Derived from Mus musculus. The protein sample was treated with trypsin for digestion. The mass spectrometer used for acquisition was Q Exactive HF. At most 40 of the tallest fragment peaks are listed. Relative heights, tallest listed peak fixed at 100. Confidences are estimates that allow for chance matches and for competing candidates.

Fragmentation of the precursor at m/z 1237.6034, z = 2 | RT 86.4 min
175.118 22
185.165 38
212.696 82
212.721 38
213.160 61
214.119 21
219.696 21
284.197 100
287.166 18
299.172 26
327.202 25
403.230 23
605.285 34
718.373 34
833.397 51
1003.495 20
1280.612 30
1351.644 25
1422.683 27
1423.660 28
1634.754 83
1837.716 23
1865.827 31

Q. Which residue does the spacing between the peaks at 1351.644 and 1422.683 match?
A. The gap comes to 71.039. The residue that fits is alanine (A), residue mass 71.037.

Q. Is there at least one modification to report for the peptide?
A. Yes, it carries acetylation on K15.

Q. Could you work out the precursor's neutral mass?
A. (m/z − 1.00728) × 2 = 2473.192 Da.

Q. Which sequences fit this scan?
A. VIAINVDDPDAANYK[+42.0106]DISDVER, probability 0.99

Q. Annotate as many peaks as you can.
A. 175.12 (y(1)), 185.17 (a(2)), 213.16 (b(2)), 214.12 (int(NV)), 284.20 (b(3)), 299.17 (int(AIN)), 327.20 (int(INV)), 403.23 (y(3)), 605.29 (y(5)), 718.37 (y(6)), 833.40 (y(7)), 1003.50 (y(8)), 1280.61 (y(10)), 1351.64 (y(11)), 1422.68 (y(12)), 1634.75 (y(14))